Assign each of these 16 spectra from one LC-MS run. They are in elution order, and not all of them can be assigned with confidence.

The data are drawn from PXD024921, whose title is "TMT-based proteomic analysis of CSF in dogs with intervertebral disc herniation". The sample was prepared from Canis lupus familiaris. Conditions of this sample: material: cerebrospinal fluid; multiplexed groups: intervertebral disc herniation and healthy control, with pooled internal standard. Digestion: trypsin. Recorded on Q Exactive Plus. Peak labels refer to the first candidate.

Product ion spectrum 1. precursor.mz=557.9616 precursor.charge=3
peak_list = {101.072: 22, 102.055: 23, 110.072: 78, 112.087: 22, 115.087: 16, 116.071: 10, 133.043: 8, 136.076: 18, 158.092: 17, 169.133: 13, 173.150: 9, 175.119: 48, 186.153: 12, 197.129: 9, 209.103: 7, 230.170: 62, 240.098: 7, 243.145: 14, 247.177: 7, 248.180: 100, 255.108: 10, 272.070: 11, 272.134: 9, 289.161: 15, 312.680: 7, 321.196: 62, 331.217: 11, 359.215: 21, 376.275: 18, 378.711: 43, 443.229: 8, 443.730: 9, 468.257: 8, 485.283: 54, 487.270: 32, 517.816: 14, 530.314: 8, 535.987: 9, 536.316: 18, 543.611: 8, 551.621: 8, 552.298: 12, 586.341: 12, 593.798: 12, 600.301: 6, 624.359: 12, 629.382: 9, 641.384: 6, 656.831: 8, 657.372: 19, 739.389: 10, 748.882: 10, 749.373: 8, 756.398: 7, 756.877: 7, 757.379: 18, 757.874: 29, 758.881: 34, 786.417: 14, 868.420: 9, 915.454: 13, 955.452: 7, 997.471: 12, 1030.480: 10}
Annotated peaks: 175.119 -> y1, 289.161 -> y3, 485.283 -> y5, 243.145 -> y5++, 641.384 -> y6, 321.196 -> y6++, 756.398 -> y7, 378.711 -> y7++, 443.229 -> y8++, 656.831 -> y12++, 359.215 -> b1, 487.270 -> b2, 657.372 -> b4, 786.417 -> b5, 915.454 -> b6, 1030.480 -> b7, 593.798 -> b8++, 748.882 -> b12++, 158.092 -> y1-NH3, 272.134 -> y3-NH3, 468.257 -> y5-NH3, 624.359 -> y6-NH3, 312.680 -> y6-NH3++, 739.389 -> y7-NH3, 868.420 -> y8-NH3, 997.471 -> y9-NH3, 331.217 -> a1, 530.314 -> a3, 629.382 -> a4, 551.621 -> precursor-H2O+++, 169.133 -> PV-CO internal, 197.129 -> PV internal, 101.072 -> Imm-Q, 102.055 -> Imm-E, 112.087 -> Imm-R-NH3, 230.170 -> intact tag, 443.730 -> y8++ iso1
Suggested sequence: [TMT6plex]-EQAVEEDRPVGGR picked at isotope +1
Certainty: 98%
Calculated monoisotopic mass: 1669.8587 Da
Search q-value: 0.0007

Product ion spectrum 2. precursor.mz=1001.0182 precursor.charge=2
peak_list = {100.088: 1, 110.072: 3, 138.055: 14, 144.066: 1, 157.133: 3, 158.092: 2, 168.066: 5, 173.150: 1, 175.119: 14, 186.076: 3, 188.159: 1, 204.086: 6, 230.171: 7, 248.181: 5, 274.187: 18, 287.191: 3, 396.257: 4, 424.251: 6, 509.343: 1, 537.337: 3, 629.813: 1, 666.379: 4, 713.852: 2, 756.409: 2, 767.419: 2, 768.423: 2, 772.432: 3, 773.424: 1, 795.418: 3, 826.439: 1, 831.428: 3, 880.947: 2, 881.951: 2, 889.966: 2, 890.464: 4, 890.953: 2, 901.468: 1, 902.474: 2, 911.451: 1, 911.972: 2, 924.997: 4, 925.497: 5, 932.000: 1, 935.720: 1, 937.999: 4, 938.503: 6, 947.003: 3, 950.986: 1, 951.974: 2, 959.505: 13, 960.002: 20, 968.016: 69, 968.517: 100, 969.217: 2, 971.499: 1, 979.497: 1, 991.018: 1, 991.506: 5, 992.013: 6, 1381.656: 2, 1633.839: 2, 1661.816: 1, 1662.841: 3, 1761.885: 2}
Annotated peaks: 175.119 -> y1, 274.187 -> y2, 772.432 -> y6, 901.468 -> y7, 287.191 -> b1, 424.251 -> b2, 537.337 -> b3, 666.379 -> b4, 795.418 -> b5, 158.092 -> y1-NH3, 396.257 -> a2, 509.343 -> a3, 767.419 -> a5, 968.016 -> precursor-CH4SO++, 991.018 -> precursor-H2O++, 991.506 -> precursor-NH3++, 110.072 -> Imm-H, 230.171 -> intact tag, 768.423 -> a5 iso1, 902.474 -> y7 iso1, 968.517 -> precursor-CH4SO++ iso1, 992.013 -> precursor-NH3++ iso1
Suggested sequence: [TMT6plex]-GHLEEM[Oxidation]REQIQEVR picked at isotope +2
Certainty: 99%
Calculated monoisotopic mass: 1998.0156 Da
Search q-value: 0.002

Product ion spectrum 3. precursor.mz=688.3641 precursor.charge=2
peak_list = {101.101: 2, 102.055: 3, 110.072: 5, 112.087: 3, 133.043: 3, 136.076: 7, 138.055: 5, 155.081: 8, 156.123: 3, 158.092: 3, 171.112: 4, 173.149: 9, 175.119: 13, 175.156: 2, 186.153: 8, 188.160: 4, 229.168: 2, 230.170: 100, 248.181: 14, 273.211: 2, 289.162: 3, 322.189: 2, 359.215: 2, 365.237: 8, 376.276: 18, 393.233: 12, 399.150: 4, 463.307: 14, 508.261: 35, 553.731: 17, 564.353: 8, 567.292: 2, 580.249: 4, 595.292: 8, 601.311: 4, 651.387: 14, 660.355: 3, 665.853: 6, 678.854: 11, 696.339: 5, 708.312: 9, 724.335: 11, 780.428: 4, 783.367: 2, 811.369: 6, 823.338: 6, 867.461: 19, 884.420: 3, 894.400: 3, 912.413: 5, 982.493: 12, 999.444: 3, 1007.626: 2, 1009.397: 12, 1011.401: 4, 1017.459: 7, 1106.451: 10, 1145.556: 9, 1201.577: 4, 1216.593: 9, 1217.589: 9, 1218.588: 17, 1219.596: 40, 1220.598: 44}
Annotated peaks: 376.276 -> y1, 463.307 -> y2, 564.353 -> y3, 780.428 -> y5, 595.292 -> b3, 811.369 -> b5, 912.413 -> b6, 999.444 -> b7, 894.400 -> b6-H2O, 567.292 -> a3, 783.367 -> a5, 884.420 -> a6, 678.854 -> precursor-H2O++, 136.076 -> Imm-Y, 230.170 -> intact tag
Suggested sequence: [TMT6plex]-DSYDTTSK[TMT6plex] picked at isotope +1
Certainty: 30%
Alternative assignments: [TMT6plex]-DYSDTTSK[TMT6plex] picked at isotope +1 (confidence 15%)
The peaks leave doubt about the order of one residue pair.

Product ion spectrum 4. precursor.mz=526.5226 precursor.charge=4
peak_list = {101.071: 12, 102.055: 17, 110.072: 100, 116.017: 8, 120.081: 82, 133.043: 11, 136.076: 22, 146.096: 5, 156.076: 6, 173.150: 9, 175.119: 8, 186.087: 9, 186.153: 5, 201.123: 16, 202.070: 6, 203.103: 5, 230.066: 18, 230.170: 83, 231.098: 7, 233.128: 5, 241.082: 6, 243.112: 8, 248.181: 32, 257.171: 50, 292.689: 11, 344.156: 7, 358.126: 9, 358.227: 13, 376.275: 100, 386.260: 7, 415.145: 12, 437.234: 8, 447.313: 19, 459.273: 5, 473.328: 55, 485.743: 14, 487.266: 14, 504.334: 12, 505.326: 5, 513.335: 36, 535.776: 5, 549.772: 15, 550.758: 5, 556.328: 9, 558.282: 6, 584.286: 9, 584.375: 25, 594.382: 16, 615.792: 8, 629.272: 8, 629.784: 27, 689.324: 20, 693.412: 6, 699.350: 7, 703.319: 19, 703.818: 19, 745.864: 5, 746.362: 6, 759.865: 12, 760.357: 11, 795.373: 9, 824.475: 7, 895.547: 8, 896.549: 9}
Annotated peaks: 376.275 -> y1, 513.335 -> y2, 257.171 -> y2++, 584.375 -> y3, 292.689 -> y3++, 358.227 -> b1, 487.266 -> b2, 699.350 -> b4, 485.743 -> b6++, 703.818 -> b9++, 760.357 -> b10++, 459.273 -> a2, 556.328 -> a3, 101.071 -> Imm-Q, 102.055 -> Imm-E, 110.072 -> Imm-H, 120.081 -> Imm-F, 133.043 -> Imm-C(cam), 230.170 -> intact tag
Suggested sequence: [TMT6plex]-QEPDRN[Deamidated]EC[Carbamidomethyl]FLAHK[TMT6plex]
Certainty: 45%
Alternative assignments: [TMT6plex]-QEPDRNEC[Carbamidomethyl]FLAHK[TMT6plex] picked at isotope +1 (confidence 30%)
The 1 Da shift has two readings: isotope or deamidation.

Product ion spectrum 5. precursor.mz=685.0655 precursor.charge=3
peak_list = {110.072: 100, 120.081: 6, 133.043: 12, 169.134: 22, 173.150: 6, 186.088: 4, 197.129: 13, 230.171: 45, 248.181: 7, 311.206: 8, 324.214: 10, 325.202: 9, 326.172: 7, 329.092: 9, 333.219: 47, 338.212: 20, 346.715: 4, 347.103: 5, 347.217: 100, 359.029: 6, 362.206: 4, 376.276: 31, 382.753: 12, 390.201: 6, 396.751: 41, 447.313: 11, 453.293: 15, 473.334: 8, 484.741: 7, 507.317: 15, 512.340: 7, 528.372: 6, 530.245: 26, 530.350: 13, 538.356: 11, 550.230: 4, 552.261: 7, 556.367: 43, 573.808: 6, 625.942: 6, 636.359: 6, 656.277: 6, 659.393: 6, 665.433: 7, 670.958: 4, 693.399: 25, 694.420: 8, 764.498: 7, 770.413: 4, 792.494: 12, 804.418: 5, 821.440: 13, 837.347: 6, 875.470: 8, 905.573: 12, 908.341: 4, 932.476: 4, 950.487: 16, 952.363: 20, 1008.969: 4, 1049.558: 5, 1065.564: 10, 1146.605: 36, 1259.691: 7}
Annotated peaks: none
Suggested sequence: no reliable match

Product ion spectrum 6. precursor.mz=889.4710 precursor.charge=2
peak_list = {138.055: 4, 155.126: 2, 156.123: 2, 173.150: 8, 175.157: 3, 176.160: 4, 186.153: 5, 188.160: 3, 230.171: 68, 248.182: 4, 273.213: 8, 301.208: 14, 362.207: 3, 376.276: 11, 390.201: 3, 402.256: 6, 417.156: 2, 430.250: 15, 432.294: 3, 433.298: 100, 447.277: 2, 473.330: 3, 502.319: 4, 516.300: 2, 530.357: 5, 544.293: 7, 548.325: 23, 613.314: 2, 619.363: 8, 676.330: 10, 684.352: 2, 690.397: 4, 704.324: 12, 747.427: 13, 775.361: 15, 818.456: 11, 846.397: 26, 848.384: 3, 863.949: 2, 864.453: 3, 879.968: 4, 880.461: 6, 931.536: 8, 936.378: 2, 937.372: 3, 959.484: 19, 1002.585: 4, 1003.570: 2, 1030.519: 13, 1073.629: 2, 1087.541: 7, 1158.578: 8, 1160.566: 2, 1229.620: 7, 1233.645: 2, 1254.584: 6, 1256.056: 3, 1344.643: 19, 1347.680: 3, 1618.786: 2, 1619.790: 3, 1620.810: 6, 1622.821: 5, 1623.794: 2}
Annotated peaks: 376.276 -> y1, 433.298 -> y2, 548.325 -> y3, 619.363 -> y4, 690.397 -> y5, 747.427 -> y6, 818.456 -> y7, 931.536 -> y8, 1002.585 -> y9, 1233.645 -> y11, 1347.680 -> y12, 301.208 -> b1, 430.250 -> b2, 544.293 -> b3, 704.324 -> b4, 775.361 -> b5, 846.397 -> b6, 959.484 -> b7, 1030.519 -> b8, 1087.541 -> b9, 1158.578 -> b10, 1229.620 -> b11, 1344.643 -> b12, 273.213 -> a1, 402.256 -> a2, 516.300 -> a3, 676.330 -> a4, 879.968 -> precursor-H2O++, 880.461 -> precursor-NH3++, 417.156 -> NC[Carbamidomethyl]AA internal, 230.171 -> intact tag
Suggested sequence: [TMT6plex]-AENC[Carbamidomethyl]AALAGAAN[Deamidated]GK[TMT6plex] picked at isotope +1
Certainty: 90%
Calculated monoisotopic mass: 1775.9242 Da

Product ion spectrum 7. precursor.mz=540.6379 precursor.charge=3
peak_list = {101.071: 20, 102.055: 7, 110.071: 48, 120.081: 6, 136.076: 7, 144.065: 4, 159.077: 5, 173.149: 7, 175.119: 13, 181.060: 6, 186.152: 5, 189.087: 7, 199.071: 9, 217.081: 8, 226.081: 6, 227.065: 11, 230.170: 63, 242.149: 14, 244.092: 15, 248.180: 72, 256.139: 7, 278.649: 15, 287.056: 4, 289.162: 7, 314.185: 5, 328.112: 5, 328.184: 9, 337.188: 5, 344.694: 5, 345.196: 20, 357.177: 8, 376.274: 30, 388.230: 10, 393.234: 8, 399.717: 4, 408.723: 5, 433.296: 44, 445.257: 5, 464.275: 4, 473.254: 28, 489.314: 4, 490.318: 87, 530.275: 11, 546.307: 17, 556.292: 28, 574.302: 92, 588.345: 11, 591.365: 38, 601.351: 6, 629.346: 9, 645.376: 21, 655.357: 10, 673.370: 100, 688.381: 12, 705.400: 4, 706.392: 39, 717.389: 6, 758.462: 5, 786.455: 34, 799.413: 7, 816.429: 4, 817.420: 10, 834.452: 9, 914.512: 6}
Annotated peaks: 376.274 -> y1, 433.296 -> y2, 490.318 -> y3, 591.365 -> y4, 706.392 -> y5, 834.452 -> y6, 345.196 -> b1, 473.254 -> b2, 574.302 -> b3, 673.370 -> b4, 786.455 -> b5, 914.512 -> b6, 688.381 -> y5-H2O, 344.694 -> y5-H2O++, 817.420 -> y6-NH3, 408.723 -> y6-H2O++, 629.346 -> y10-H2O++, 556.292 -> b3-H2O, 655.357 -> b4-H2O, 445.257 -> a2, 546.307 -> a3, 645.376 -> a4, 758.462 -> a5, 159.077 -> TG internal, 189.087 -> N[Deamidated]T-CO internal, 199.071 -> N[Deamidated]T-H2O internal, 217.081 -> N[Deamidated]T internal, 242.149 -> LQ internal, 244.092 -> QN[Deamidated] internal, 357.177 -> LQN[Deamidated] internal, 101.071 -> Imm-Q, 230.170 -> intact tag
Suggested sequence: [TMT6plex]-DQTVLQN[Deamidated]TGGK[TMT6plex]
Certainty: 99%
Calculated monoisotopic mass: 1618.8932 Da
Error: -0.8 ppm
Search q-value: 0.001

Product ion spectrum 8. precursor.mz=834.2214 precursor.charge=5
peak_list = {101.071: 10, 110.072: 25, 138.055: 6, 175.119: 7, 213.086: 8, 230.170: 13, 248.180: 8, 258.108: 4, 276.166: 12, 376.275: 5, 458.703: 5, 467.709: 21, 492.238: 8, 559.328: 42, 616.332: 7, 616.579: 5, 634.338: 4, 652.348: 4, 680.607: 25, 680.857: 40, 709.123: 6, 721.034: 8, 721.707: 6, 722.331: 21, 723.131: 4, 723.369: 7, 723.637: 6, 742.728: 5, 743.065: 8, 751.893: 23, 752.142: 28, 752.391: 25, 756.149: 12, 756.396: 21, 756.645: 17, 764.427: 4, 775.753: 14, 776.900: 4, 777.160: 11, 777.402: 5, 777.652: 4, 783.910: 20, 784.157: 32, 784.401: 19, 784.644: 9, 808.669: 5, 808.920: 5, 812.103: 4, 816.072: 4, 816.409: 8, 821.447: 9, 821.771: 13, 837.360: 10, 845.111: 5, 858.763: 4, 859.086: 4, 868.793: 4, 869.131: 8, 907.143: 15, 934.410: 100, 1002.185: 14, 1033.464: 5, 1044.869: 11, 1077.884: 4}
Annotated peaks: 175.119 -> y1, 276.166 -> y2, 492.238 -> y4, 722.331 -> y6, 837.360 -> y7, 934.410 -> y8, 467.709 -> y8++, 1033.464 -> y9, 559.328 -> b3, 764.427 -> b10++, 742.728 -> b16+++, 775.753 -> b17+++, 821.447 -> b18+++, 845.111 -> b19+++, 868.793 -> b20+++, 907.143 -> b21+++, 1002.185 -> b24+++, 1044.869 -> b25+++, 1077.884 -> b26+++, 458.703 -> y8-H2O++, 213.086 -> DP internal, 258.108 -> QE internal, 101.071 -> Imm-Q, 110.072 -> Imm-H, 230.170 -> intact tag, 743.065 -> b16+++ iso1, 869.131 -> b20+++ iso1
Suggested sequence: [TMT6plex]-TLDPEAK[TMT6plex]GQEGVQREEVHAADLGDQVPDTESETR picked at isotope +2
Certainty: 90%
Calculated monoisotopic mass: 4164.0613 Da
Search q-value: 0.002

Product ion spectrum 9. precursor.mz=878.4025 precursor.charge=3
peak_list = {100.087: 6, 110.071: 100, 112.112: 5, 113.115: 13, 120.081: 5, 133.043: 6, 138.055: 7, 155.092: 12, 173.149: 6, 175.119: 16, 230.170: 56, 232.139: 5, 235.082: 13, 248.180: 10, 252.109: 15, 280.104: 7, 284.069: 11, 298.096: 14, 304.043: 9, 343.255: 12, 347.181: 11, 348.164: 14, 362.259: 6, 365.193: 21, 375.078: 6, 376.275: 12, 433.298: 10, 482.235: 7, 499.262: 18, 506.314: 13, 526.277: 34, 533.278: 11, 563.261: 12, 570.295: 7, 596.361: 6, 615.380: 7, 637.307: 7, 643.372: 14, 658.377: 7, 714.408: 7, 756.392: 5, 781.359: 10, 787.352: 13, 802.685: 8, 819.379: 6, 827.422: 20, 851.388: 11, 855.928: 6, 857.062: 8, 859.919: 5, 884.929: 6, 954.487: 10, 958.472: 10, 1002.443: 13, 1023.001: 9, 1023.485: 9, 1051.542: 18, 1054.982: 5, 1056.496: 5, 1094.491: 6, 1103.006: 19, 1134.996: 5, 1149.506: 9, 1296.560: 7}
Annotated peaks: 175.119 -> y1, 563.261 -> y5, 1054.982 -> y16++, 1134.996 -> y17++, 802.685 -> y18+++, 365.193 -> b3, 637.307 -> b8++, 347.181 -> b3-H2O, 348.164 -> b3-NH3, 819.379 -> b11-NH3++, 110.071 -> Imm-H, 120.081 -> Imm-F, 133.043 -> Imm-C(cam), 230.170 -> intact tag
Suggested sequence: INHC[Carbamidomethyl]EFDK[TMT6plex]FFSQGC[Carbamidomethyl]AP[Oxidation]GSMR
Certainty: 45%
Alternative assignments: INHC[Carbamidomethyl]EFDK[TMT6plex]FFSQGC[Carbamidomethyl]APGSM[Oxidation]R (confidence 15%)
Too few site-determining ions to place the modification firmly.

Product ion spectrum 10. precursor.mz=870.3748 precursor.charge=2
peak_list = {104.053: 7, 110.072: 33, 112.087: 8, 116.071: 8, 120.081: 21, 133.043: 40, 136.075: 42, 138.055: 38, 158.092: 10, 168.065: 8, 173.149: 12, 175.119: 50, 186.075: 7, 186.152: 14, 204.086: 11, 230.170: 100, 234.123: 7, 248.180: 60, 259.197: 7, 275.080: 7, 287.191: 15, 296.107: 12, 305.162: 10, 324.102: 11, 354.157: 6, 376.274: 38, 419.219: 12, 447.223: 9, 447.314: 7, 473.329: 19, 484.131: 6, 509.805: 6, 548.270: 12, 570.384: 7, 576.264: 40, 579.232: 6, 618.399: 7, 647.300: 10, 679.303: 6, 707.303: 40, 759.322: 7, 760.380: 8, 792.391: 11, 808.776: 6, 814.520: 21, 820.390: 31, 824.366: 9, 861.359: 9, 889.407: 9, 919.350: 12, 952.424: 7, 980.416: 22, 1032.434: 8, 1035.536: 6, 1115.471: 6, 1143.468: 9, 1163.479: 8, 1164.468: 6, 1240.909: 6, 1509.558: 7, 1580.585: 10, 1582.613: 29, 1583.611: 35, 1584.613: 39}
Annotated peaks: 175.119 -> y1, 759.322 -> y5, 919.350 -> y6, 1032.434 -> y7, 1163.479 -> y8, 287.191 -> b1, 447.223 -> b2, 576.264 -> b3, 707.303 -> b4, 820.390 -> b5, 980.416 -> b6, 1143.468 -> b7, 158.092 -> y1-NH3, 305.162 -> y2-NH3, 579.232 -> y4-NH3, 259.197 -> a1, 548.270 -> a3, 792.391 -> a5, 952.424 -> a6, 861.359 -> precursor-NH3++, 484.131 -> C[Carbamidomethyl]YC[Carbamidomethyl] internal, 104.053 -> Imm-M, 112.087 -> Imm-R-NH3, 120.081 -> Imm-F, 133.043 -> Imm-C(cam), 136.075 -> Imm-Y, 230.170 -> intact tag
Suggested sequence: [TMT6plex]-GC[Carbamidomethyl]EMIC[Carbamidomethyl]YC[Carbamidomethyl]NFR picked at isotope +1
Certainty: 99%
Calculated monoisotopic mass: 1737.7298 Da
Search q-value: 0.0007

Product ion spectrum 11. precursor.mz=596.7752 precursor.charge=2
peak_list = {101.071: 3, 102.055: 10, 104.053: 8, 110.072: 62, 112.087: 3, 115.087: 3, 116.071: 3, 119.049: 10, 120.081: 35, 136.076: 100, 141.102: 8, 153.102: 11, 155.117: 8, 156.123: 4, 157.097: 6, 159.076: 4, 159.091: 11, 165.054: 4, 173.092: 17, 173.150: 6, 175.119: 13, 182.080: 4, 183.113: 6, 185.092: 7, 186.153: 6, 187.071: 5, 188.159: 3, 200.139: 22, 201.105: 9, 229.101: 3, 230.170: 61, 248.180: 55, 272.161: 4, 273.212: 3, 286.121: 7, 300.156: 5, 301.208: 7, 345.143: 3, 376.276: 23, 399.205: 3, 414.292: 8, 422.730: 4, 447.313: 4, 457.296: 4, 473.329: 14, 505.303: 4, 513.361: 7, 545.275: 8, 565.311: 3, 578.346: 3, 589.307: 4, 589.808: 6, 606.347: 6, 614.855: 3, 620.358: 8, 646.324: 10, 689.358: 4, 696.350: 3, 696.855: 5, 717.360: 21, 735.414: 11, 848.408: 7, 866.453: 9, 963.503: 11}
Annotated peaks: 182.080 -> y1, 345.143 -> y2, 301.208 -> b1, 545.275 -> b3, 646.324 -> b4, 717.360 -> b5, 848.408 -> b6, 273.212 -> a1, 102.055 -> Imm-E, 104.053 -> Imm-M, 136.076 -> Imm-Y, 230.170 -> intact tag
Suggested sequence: [TMT6plex]-AEDTAMYY
Certainty: 75%

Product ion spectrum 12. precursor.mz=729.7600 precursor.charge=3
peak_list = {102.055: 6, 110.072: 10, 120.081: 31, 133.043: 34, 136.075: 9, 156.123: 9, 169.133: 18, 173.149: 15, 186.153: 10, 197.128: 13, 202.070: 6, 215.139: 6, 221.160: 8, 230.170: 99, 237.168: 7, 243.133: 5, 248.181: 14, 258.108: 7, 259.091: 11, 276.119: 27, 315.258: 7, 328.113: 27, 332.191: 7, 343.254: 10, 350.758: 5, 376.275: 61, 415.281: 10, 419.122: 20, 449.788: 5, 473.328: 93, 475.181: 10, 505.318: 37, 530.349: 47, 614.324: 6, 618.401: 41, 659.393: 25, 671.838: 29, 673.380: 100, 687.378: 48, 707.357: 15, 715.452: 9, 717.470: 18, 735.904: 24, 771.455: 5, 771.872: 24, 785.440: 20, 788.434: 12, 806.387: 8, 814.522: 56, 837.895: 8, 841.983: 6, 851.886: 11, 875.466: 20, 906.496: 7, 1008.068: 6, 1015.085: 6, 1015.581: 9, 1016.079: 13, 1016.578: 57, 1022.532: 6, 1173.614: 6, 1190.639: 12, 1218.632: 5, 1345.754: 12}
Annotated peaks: 376.275 -> y1, 505.318 -> y2, 618.401 -> y3, 785.440 -> b12++, 841.983 -> b13++, 906.496 -> b14++, 102.055 -> Imm-E, 230.170 -> intact tag
Suggested sequence: [TMT6plex]-VMADLGLNERQIIQ[Deamidated]K[TMT6plex]
Certainty: 30%
Alternative assignments: [TMT6plex]-MLSLPRARQGLETEK[TMT6plex] (confidence 5%)
The evidence is split between these peptides.

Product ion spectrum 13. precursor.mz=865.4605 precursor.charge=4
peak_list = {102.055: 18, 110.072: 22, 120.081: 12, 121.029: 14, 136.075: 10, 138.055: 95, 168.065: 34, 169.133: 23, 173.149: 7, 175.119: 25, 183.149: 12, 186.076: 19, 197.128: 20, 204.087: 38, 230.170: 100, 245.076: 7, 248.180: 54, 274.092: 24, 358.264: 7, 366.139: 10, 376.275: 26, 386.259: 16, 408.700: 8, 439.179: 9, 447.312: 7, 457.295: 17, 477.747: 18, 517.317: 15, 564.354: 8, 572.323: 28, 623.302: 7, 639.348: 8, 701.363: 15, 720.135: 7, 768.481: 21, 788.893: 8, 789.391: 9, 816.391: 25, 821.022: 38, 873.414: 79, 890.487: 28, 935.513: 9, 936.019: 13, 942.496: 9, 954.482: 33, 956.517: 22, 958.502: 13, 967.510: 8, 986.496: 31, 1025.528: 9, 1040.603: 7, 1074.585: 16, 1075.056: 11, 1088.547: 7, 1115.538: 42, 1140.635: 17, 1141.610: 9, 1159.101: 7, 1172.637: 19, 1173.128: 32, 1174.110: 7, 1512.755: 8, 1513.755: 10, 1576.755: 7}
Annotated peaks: 175.119 -> y1, 954.482 -> y8, 477.747 -> y8++, 1576.755 -> y14, 788.893 -> y14++, 967.510 -> y15++, 1172.637 -> y19++, 386.259 -> b2, 457.295 -> b3, 572.323 -> b4, 701.363 -> b5, 816.391 -> b6, 873.414 -> b7, 986.496 -> b8, 1115.538 -> b9, 890.487 -> y8-CH4SO, 958.502 -> y15-H2O++, 1140.635 -> y19-CH4SO++, 358.264 -> a2, 439.179 -> PPED internal, 623.302 -> PPEDAL internal, 768.481 -> PVVDK[TMT6plex] internal, 102.055 -> Imm-E, 110.072 -> Imm-H, 230.170 -> intact tag, 789.391 -> y14++ iso1, 1173.128 -> y19++ iso1
Suggested sequence: [TMT6plex]-GVADEDGLEPVVDK[TMT6plex]PPEDALPLEM[Oxidation]VGHR
Certainty: 85%
Calculated monoisotopic mass: 3457.7805 Da
Error: +9.4 ppm
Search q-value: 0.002

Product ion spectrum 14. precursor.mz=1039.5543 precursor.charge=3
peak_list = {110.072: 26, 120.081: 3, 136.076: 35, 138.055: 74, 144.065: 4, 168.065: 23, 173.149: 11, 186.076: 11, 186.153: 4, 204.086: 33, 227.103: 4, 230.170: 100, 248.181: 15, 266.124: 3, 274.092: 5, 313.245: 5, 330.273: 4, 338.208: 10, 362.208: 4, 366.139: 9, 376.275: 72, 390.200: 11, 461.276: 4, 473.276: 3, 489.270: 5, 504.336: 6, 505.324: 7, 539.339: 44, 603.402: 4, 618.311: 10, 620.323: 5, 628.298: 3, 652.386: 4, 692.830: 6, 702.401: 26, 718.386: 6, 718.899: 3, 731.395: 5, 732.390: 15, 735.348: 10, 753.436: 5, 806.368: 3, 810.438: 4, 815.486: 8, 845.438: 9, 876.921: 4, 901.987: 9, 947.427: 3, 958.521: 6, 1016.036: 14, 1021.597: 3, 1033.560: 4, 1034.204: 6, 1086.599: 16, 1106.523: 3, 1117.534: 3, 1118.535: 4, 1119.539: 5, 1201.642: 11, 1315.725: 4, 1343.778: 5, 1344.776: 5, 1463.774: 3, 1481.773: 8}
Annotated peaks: 376.275 -> y1, 505.324 -> y2, 652.386 -> y3, 753.436 -> y4, 1086.599 -> y7, 1201.642 -> y8, 390.200 -> b1, 489.270 -> b2, 618.311 -> b3, 731.395 -> b4, 1106.523 -> b7, 1463.774 -> b8, 732.390 -> b8++, 845.438 -> b10++, 901.987 -> b11++, 958.521 -> b12++, 1016.036 -> b13++, 362.208 -> a1, 461.276 -> a2, 1033.560 -> precursor-H2O+++, 120.081 -> Imm-F, 136.076 -> Imm-Y, 230.170 -> intact tag
Suggested sequence: [TMT6plex]-C[Carbamidomethyl]VEISC[Carbamidomethyl]QK[TMT6plex]PEIIN[Deamidated]GYLTFEK[TMT6plex]
Certainty: 99%
Calculated monoisotopic mass: 3115.6542 Da
Error: -4.2 ppm
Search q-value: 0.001

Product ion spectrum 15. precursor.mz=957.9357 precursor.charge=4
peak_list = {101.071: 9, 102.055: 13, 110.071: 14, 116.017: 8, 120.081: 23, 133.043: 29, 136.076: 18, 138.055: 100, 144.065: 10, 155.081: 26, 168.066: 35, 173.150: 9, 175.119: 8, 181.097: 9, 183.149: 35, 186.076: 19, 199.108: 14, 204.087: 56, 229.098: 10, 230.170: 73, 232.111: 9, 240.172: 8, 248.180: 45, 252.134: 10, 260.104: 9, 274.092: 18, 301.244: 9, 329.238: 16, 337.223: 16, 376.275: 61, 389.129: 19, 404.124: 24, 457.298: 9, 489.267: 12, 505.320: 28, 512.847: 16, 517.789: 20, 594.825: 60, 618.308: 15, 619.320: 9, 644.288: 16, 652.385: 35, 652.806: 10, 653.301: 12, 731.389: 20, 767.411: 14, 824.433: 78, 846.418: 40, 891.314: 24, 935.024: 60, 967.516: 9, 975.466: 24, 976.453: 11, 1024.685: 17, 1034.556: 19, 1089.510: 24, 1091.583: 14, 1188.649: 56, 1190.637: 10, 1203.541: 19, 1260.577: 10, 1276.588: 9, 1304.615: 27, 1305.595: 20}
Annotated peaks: 376.275 -> y1, 505.320 -> y2, 652.385 -> y3, 767.411 -> y4, 824.433 -> y5, 1034.556 -> y7, 517.789 -> y7++, 1091.583 -> y8, 1188.649 -> y9, 594.825 -> y9++, 329.238 -> b1, 489.267 -> b2, 618.308 -> b3, 731.389 -> b4, 846.418 -> b5, 975.466 -> b6, 1089.510 -> b7, 1203.541 -> b8, 1304.615 -> b9, 301.244 -> a1, 155.081 -> PG internal, 181.097 -> TP-H2O internal, 199.108 -> TP internal, 229.098 -> PM internal, 232.111 -> C[Carbamidomethyl]V-CO internal, 252.134 -> PGP internal, 260.104 -> C[Carbamidomethyl]V internal, 389.129 -> PMC[Carbamidomethyl] internal, 404.124 -> C[Carbamidomethyl]QD internal, 101.071 -> Imm-Q, 102.055 -> Imm-E, 120.081 -> Imm-F, 133.043 -> Imm-C(cam), 230.170 -> intact tag
Suggested sequence: [TMT6plex]-VC[Carbamidomethyl]ELDENNTPMC[Carbamidomethyl]VC[Carbamidomethyl]QDPTSC[Carbamidomethyl]PGPIGDFEK[TMT6plex] picked at isotope +1
Certainty: 98%
Calculated monoisotopic mass: 3826.7023 Da
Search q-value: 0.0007

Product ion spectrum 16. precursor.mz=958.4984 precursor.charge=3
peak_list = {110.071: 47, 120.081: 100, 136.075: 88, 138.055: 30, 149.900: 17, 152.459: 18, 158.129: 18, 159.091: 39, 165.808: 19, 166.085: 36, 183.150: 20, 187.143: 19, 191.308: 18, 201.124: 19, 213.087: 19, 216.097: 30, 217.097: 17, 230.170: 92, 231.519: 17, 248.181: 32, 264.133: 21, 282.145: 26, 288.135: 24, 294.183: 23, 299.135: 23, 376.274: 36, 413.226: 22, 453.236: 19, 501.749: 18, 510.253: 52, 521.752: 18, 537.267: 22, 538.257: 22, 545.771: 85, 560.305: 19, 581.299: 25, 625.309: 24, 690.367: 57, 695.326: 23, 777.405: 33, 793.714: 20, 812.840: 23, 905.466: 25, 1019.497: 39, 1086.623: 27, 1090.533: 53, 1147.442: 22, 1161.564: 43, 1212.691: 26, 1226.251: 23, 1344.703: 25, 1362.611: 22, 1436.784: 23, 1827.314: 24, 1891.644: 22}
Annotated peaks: 166.085 -> y1, 690.367 -> b4, 777.405 -> b5, 1019.497 -> b7, 1090.533 -> b8, 1161.564 -> b9, 216.097 -> ASG internal, 560.305 -> PTTLF internal, 120.081 -> Imm-F, 230.170 -> intact tag
Suggested sequence: [TMT6plex]-MLSESQNAASGTILSPTTLFGTLASF
Certainty: 90%
Calculated monoisotopic mass: 2872.4731 Da
Error: +0.1 ppm
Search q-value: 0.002
Specificity: one end was not made by the enzyme